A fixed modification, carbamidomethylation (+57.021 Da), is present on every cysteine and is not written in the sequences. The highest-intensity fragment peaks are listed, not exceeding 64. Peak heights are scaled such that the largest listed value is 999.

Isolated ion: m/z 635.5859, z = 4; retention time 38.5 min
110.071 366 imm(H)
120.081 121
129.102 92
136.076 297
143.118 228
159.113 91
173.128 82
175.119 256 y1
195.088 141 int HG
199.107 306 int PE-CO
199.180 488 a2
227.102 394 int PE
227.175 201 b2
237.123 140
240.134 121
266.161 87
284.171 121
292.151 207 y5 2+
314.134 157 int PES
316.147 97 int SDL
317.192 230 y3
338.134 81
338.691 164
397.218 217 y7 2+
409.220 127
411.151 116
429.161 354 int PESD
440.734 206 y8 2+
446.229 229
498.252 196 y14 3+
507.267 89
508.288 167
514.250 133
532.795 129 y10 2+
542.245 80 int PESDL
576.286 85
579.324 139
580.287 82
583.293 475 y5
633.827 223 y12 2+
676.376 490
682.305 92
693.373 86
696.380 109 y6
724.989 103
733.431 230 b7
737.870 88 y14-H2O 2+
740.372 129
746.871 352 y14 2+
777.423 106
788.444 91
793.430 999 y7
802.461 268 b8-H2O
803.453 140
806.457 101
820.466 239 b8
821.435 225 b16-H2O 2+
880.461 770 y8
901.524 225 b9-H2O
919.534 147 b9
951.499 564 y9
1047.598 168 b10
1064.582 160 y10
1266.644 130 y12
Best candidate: LLLQHGASVQPESDLASPIHEAAR
Match confidence: 99%
Modified residues: none
Calculated mass: 2538.3190 Da
Error: -1.8 ppm
Explained intensity: 69%
Bonds covered: 14 of 23
Source protein: Ankyrin repeat and SOCS box protein 9 (ASB9, Q96DX5)
Species: Homo sapiens
Neutral mass: 2538.314 Da

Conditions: Source species: Homo sapiens. Precursor fragmentation: HCD.